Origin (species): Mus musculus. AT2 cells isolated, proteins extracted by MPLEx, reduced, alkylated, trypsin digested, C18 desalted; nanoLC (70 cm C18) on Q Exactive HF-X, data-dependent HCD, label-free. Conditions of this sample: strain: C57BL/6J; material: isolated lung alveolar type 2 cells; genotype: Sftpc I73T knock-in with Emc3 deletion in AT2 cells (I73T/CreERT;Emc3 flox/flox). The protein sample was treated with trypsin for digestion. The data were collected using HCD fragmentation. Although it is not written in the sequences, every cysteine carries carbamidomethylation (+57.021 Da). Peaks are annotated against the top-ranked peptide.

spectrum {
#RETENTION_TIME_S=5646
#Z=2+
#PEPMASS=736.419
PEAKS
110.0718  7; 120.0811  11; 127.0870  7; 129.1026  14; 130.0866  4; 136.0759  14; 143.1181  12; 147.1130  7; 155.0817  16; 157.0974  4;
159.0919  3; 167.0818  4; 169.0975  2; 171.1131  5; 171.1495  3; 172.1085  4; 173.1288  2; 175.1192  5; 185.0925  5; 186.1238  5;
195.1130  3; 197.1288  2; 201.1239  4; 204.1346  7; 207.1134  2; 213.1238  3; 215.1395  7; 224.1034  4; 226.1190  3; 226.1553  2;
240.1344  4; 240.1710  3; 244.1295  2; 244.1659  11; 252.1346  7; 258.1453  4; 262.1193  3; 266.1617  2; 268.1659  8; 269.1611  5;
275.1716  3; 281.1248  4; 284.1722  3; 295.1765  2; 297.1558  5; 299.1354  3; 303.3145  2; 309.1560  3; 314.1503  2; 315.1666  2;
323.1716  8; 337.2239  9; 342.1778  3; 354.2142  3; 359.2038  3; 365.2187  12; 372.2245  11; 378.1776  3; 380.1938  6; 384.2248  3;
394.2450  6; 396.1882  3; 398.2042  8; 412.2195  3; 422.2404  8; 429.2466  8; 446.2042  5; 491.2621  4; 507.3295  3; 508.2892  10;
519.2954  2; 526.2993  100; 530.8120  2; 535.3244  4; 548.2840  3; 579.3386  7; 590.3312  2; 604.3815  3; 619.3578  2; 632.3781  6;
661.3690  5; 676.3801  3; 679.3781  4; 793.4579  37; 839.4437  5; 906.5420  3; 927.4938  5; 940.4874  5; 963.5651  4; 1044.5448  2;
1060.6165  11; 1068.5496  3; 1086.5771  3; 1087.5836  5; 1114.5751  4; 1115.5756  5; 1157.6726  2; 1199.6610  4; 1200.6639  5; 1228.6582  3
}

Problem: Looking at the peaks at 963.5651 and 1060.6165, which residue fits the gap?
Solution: Gap of 97.0514 observed, consistent with residue mass 97.0528 for proline (P).

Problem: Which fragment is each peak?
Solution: 147.1130 is y1, 204.1346 is y2, 275.1716 is y3, 372.2245 is y4, 429.2466 is y5, 526.2993 is y6, 793.4579 is y9, 906.5420 is y10, 963.5651 is y11, 1060.6165 is y12, 530.8120 is y12 2+, 1157.6726 is y13, 579.3386 is y13 2+, 171.1131 is b2, 258.1453 is b3, 315.1666 is b4, 412.2195 is b5, 679.3781 is b8, 129.1026 is y1-H2O, 130.0866 is y1-NH3, 186.1238 is y2-H2O, 354.2142 is y4-H2O, 240.1344 is b3-H2O, 297.1558 is b4-H2O, 491.2621 is b6-H2O, 548.2840 is b7-H2O, 661.3690 is b8-H2O, 143.1181 is a2, 384.2248 is a5, 127.0870 is int. GP-CO, 155.0817 is int. GP, 169.0975 is int. PA, 173.1288 is int. LS-CO, 195.1130 is int. PP, 201.1239 is int. LS, 226.1190 is int. GPA, 252.1346 is int. GPP, 268.1659 is int. PGL, 309.1560 is int. GPPG, 323.1716 is int. PGPA, 365.2187 is int. PPGL, 380.1938 is int. PGPAG, 422.2404 is int. PGLPG, 519.2954 is int. PPGLPG, 535.3244 is int. PGLPGI

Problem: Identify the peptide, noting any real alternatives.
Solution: GLSGPPGLPGIPGPAGK [99%]
Likely co-fragmented peptide: EIYQTYGFLPSR [z=2] - 175.1192 is y1, 359.2038 is y3, 619.3578 is y5, 676.3801 is y6, 839.4437 is y7, 940.4874 is y8, 1068.5496 is y9